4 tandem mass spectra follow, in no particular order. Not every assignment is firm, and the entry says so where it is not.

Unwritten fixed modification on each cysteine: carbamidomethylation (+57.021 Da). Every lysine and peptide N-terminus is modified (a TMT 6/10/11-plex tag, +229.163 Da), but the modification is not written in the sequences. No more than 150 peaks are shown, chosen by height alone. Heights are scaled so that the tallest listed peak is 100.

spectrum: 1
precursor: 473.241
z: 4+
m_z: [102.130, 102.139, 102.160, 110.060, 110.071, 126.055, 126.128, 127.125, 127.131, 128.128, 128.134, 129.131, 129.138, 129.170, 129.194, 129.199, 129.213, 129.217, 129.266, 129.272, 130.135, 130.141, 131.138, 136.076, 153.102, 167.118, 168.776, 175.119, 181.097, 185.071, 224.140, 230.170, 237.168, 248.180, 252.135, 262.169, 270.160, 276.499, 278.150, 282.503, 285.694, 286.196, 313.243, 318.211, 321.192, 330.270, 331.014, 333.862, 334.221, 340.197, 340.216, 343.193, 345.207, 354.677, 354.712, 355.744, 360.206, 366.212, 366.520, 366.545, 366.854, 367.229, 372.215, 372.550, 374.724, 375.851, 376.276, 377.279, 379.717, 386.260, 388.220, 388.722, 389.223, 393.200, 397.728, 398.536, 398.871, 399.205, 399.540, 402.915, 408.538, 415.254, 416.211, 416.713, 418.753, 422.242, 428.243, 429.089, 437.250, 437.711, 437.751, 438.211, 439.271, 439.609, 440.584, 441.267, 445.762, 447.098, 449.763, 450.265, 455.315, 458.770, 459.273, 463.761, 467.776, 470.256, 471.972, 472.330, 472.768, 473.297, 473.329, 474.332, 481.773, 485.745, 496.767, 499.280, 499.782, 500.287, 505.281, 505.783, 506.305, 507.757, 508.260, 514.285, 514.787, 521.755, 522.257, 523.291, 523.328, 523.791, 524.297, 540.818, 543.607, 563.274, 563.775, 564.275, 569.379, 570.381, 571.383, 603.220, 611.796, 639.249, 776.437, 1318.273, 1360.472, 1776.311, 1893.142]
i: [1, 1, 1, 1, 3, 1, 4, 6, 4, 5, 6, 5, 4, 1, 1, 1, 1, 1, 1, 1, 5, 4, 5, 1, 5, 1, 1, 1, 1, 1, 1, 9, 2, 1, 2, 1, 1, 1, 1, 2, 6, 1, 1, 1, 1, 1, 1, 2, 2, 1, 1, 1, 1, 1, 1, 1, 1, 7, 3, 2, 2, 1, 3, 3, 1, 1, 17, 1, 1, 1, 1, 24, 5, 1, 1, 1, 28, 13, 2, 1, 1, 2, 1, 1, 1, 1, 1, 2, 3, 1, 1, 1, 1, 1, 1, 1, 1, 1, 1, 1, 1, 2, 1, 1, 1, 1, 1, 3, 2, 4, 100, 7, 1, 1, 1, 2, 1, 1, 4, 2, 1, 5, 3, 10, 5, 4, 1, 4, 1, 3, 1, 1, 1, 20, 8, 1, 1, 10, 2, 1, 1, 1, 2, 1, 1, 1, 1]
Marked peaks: 376.28 is y1, 237.17 is y2^2+, 570.38 is y3, 285.69 is y3^2+, 334.22 is y4^2+, 367.23 is b1, 523.33 is b2, 262.17 is b2^2+, 437.71 is b5^2+, 521.76 is b7^2+, 455.32 is y2-18, 416.21 is y5-17^2+, 506.31 is b2-17, 345.21 is b4-98^2+, 776.44 is b5-98, 388.72 is b5-98^2+, 437.25 is b6-98^2+, 563.27 is b8-98^2+, 611.80 is b9-98^2+, 110.07 is immonium H, 230.17 is intact tag, 126.13 is reporter, 127.13 is reporter, 127.13 is reporter, 128.13 is reporter, 128.13 is reporter, 129.13 is reporter, 129.14 is reporter, 130.14 is reporter, 130.14 is reporter, 131.14 is reporter, 286.20 is y3^2+ isotope, 377.28 is y1 isotope, 389.22 is b5-98^2+ isotope, 416.71 is y5-17^2+ isotope, 437.75 is b6-98^2+ isotope, 438.21 is b5^2+ isotope, 522.26 is b7^2+ isotope, 563.78 is b8-98^2+ isotope, 564.28 is b8-98^2+ 2nd isotope, 571.38 is y3 isotope
Possible peptides:
  HRPS[Phospho]SPAT[Phospho]PPPK | likely, 70%
  HRPSS[Phospho]PAT[Phospho]PPPK | long shot, 30%
Same sequence; the site is what is uncertain.

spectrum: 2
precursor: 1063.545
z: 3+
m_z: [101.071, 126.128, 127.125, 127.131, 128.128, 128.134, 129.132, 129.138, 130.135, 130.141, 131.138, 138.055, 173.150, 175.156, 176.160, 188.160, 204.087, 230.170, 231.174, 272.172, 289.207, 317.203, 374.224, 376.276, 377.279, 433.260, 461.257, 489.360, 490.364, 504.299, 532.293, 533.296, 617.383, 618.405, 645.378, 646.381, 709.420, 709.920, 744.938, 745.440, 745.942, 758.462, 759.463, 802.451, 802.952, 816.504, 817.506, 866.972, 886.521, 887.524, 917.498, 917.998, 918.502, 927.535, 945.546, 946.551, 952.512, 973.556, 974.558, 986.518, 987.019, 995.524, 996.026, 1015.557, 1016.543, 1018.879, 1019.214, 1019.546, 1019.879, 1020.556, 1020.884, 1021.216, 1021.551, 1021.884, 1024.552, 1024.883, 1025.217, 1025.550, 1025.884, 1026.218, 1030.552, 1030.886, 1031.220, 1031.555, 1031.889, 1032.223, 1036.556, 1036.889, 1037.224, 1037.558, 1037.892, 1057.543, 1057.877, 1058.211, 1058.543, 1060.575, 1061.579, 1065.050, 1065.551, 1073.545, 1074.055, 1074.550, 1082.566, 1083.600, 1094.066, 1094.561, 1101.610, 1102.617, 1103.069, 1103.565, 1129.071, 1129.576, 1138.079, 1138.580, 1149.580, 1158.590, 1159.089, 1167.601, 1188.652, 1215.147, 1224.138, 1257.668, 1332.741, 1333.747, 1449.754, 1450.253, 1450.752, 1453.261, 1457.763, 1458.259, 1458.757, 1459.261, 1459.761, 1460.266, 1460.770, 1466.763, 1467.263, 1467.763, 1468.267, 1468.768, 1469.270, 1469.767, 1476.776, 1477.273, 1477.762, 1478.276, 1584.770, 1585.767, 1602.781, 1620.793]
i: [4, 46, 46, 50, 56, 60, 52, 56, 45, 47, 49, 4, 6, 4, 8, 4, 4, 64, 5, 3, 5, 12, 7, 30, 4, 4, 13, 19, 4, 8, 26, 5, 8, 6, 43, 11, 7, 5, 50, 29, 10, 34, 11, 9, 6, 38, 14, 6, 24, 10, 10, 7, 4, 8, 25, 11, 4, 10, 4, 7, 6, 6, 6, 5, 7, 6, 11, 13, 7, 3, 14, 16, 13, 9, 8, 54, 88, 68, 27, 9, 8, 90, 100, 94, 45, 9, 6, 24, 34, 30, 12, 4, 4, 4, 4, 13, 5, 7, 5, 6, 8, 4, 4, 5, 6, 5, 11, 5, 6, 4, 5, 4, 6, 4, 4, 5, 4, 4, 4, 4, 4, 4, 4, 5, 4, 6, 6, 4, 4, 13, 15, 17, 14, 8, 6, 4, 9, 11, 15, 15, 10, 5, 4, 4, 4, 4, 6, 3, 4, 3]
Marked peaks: 376.28 is y1, 489.36 is y2, 618.41 is y3, 816.50 is y5, 945.55 is y6, 1060.58 is y7, 709.42 is y8^2+, 744.94 is y9^2+, 802.45 is y10^2+, 866.97 is y11^2+, 917.50 is y12^2+, 317.20 is b1, 374.22 is b2, 461.26 is b3, 532.29 is b4, 645.38 is b5, 758.46 is b6, 886.52 is b7, 973.56 is b8, 1101.61 is b9, 1188.65 is b10, 927.54 is y6-18, 995.52 is y14-98^2+, 1103.07 is y16-98^2+, 1083.60 is b9-18, 1257.67 is b11-98, 1602.78 is b14-98, 1138.08 is b18-98^2+, 289.21 is a1, 433.26 is a3, 504.30 is a4, 617.38 is a5, 1030.89 is precursor-98^3+, 1057.54 is precursor-18^3+, 101.07 is immonium Q, 230.17 is intact tag, 126.13 is reporter, 127.13 is reporter, 127.13 is reporter, 128.13 is reporter, 128.13 is reporter, 129.13 is reporter, 129.14 is reporter, 130.14 is reporter, 130.14 is reporter, 131.14 is reporter, 231.17 is intact tag isotope, 377.28 is y1 isotope, 490.36 is y2 isotope, 533.30 is b4 isotope, 646.38 is b5 isotope, 709.92 is y8^2+ isotope, 745.44 is y9^2+ isotope, 745.94 is y9^2+ 2nd isotope, 759.46 is b6 isotope, 802.95 is y10^2+ isotope, 817.51 is y5 isotope, 887.52 is b7 isotope, 918.00 is y12^2+ isotope, 918.50 is y12^2+ 2nd isotope, 946.55 is y6 isotope, 974.56 is b8 isotope, 996.03 is y14-98^2+ isotope, 1031.22 is precursor-98^3+ isotope, 1031.56 is precursor-98^3+ 2nd isotope, 1031.89 is precursor-98^3+ 3rd isotope, 1057.88 is precursor-18^3+ isotope, 1058.21 is precursor-18^3+ 2nd isotope, 1058.54 is precursor-18^3+ 3rd isotope, 1061.58 is y7 isotope, 1102.62 is b9 isotope, 1103.57 is y16-98^2+ isotope, 1138.58 is b18-98^2+ isotope
Possible peptides:
  SGSALLQSQSS[Phospho]TEDAKDEPTELK | very likely, 95%

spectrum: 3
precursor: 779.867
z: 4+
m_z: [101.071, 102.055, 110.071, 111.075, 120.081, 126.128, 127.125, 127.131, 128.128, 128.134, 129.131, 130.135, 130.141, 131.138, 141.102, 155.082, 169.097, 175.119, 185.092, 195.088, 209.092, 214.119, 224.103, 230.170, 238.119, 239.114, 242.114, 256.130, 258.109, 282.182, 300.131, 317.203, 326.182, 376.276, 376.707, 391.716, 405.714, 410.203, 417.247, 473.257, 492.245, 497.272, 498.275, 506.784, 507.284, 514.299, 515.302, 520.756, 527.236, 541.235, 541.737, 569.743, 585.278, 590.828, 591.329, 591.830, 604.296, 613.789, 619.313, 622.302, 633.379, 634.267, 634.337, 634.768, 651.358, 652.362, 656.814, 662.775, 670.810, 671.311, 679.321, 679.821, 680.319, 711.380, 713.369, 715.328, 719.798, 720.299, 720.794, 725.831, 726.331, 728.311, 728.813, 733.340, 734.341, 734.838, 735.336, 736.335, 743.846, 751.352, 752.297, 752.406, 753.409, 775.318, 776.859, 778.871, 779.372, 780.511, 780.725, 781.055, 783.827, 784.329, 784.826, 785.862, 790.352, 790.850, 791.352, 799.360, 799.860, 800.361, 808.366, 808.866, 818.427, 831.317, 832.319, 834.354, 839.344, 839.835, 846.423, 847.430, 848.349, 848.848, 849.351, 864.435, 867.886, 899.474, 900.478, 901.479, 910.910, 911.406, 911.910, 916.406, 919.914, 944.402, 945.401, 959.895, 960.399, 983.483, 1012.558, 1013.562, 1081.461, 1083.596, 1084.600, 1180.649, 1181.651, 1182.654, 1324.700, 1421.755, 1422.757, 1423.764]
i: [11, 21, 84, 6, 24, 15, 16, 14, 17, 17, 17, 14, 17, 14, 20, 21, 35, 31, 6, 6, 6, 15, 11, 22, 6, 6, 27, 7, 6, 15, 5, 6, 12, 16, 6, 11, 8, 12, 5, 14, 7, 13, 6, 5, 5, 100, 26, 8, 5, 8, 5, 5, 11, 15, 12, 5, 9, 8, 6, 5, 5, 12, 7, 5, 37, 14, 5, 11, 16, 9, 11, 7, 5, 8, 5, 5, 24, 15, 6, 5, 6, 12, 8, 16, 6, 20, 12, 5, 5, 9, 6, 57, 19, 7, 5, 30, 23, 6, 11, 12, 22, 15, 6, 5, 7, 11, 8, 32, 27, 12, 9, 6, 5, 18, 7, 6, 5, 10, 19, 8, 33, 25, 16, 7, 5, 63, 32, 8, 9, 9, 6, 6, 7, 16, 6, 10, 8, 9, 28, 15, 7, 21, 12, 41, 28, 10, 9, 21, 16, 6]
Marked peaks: 175.12 is y1, 417.25 is y3, 514.30 is y4, 651.36 is y5, 326.18 is y5^2+, 752.41 is y6, 376.71 is y6^2+, 899.47 is y7, 1012.56 is y8, 506.78 is y8^2+, 1083.60 is y9, 1180.65 is y10, 590.83 is y10^2+, 1324.70 is y12, 1421.76 is y13, 711.38 is y13^2+, 317.20 is b1, 831.32 is b5, 944.40 is b6, 1081.46 is b7, 541.24 is b7^2+, 569.74 is b8^2+, 634.27 is b9^2+, 662.78 is b10^2+, 719.80 is b11^2+, 783.83 is b12^2+, 848.35 is b13^2+, 497.27 is y4-17, 473.26 is b3-98, 604.30 is b4-98, 733.34 is b5-98, 846.42 is b6-98, 983.48 is b7-98, 492.25 is b7-98^2+, 520.76 is b8-98^2+, 585.28 is b9-98^2+, 613.79 is b10-98^2+, 670.81 is b11-98^2+, 734.84 is b12-98^2+, 775.32 is b12-17^2+, 799.36 is b13-98^2+, 839.34 is b13-18^2+, 839.84 is b13-17^2+, 919.91 is b16-98^2+, 959.90 is b16-18^2+, 916.41 is a6, 141.10 is internal PA-28, 155.08 is internal PG, 169.10 is internal PA, 185.09 is internal SP, 195.09 is internal HG, 224.10 is internal PGS-18, 238.12 is internal SPA-18, 239.11 is internal TH, 242.11 is internal PGS, 256.13 is internal SPA, 258.11 is internal QE, 282.18 is internal PAL, 300.13 is internal GNQ, 410.20 is internal PGSPA, 101.07 is immonium Q, 102.06 is immonium E, 110.07 is immonium H, 120.08 is immonium F, 230.17 is intact tag, 126.13 is reporter, 127.13 is reporter, 127.13 is reporter, 128.13 is reporter, 128.13 is reporter, 129.13 is reporter, 130.14 is reporter, 130.14 is reporter, 131.14 is reporter, 111.08 is immonium H isotope, 498.28 is y4-17 isotope, 507.28 is y8^2+ isotope, 515.30 is y4 isotope, 541.74 is b7^2+ isotope, 591.33 is y10^2+ isotope, 591.83 is y10^2+ 2nd isotope, 634.77 is b9^2+ isotope, 652.36 is y5 isotope, 671.31 is b11-98^2+ isotope, 720.30 is b11^2+ isotope, 734.34 is b5-98 isotope, 735.34 is b12-98^2+ isotope, 753.41 is y6 isotope, 784.33 is b12^2+ isotope, 784.83 is b12^2+ 2nd isotope, 799.86 is b13-98^2+ isotope, 800.36 is b13-98^2+ 2nd isotope, 832.32 is b5 isotope, 847.43 is b6-98 isotope, 848.85 is b13^2+ isotope, 849.35 is b13^2+ 2nd isotope, 900.48 is y7 isotope, 901.48 is y7 2nd isotope, 945.40 is b6 isotope, 960.40 is b16-18^2+ isotope, 1013.56 is y8 isotope, 1084.60 is y9 isotope, 1181.65 is y10 isotope, 1182.65 is y10 2nd isotope, 1422.76 is y13 isotope, 1423.76 is y13 2nd isotope
Possible peptides:
  SSS[Phospho]MELHGEGNQEPGSPALFTHPLER | toss-up, 50%
  SS[Phospho]SMELHGEGNQEPGSPALFTHPLER | toss-up, 40%
  S[Phospho]SSMELHGEGNQEPGSPALFTHPLER | long shot, 5%
Same sequence; the site is what is uncertain.

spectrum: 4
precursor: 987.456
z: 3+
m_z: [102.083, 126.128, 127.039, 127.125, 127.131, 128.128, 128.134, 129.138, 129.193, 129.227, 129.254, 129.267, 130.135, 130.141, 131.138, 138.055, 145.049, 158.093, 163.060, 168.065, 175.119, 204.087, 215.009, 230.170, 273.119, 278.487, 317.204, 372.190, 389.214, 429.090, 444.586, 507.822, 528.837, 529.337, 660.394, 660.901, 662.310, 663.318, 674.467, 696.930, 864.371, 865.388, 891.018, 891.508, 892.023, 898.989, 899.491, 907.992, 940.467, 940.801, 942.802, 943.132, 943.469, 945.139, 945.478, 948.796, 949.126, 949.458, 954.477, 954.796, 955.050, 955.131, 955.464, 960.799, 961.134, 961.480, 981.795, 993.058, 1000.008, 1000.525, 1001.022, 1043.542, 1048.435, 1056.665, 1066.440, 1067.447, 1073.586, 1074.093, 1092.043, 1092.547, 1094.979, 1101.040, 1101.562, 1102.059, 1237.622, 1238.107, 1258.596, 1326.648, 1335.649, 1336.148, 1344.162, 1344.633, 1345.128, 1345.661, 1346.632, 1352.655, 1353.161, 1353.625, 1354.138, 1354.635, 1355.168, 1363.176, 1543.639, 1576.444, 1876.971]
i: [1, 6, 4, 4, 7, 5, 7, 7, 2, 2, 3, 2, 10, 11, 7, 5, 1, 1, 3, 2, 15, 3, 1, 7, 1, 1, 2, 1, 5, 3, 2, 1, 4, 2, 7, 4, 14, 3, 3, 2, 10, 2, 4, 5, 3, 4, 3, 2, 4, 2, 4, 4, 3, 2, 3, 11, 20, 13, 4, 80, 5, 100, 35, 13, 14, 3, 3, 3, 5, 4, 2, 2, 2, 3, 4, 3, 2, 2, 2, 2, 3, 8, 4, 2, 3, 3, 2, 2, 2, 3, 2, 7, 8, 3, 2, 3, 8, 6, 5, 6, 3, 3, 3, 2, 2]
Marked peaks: 175.12 is y1, 389.21 is y3, 662.31 is y6, 864.37 is y8, 1066.44 is y10, 317.20 is b1, 674.47 is b2, 1056.67 is b5, 528.84 is b5^2+, 158.09 is y1-17, 273.12 is y2-17, 372.19 is y3-17, 1048.44 is y10-18, 1094.98 is y21-98^2+, 660.39 is b8-98^2+, 898.99 is b13-98^2+, 1000.01 is b15-98^2+, 1043.54 is b16-98^2+, 1101.04 is b17-98^2+, 1344.63 is b22-98^2+, 954.80 is precursor-98^3+, 981.80 is precursor-17^3+, 230.17 is intact tag, 126.13 is reporter, 127.13 is reporter, 127.13 is reporter, 128.13 is reporter, 128.13 is reporter, 129.14 is reporter, 130.14 is reporter, 130.14 is reporter, 131.14 is reporter, 529.34 is b5^2+ isotope, 660.90 is b8-98^2+ isotope, 663.32 is y6 isotope, 899.49 is b13-98^2+ isotope, 955.13 is precursor-98^3+ isotope, 955.46 is precursor-98^3+ 2nd isotope, 1067.45 is y10 isotope, 1345.13 is b22-98^2+ isotope
Possible peptides:
  SKPERPPS[Phospho]TSSSDSDSDSGEVDR | toss-up, 60%
  SKPERPPSTSS[Phospho]SDSDSDSGEVDR | long shot, 10%
  SKPERPPSTSSS[Phospho]DSDSDSGEVDR | long shot, 10%
  SKPERPPSTS[Phospho]SSDSDSDSGEVDR | long shot, 5%
  something unlisted | long shot, 15%
Same sequence; the site is what is uncertain.

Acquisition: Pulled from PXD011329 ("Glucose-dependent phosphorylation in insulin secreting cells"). Sample species: Rattus norvegicus. Digestion was done with trypsin. Which instrument? LTQ Orbitrap Elite.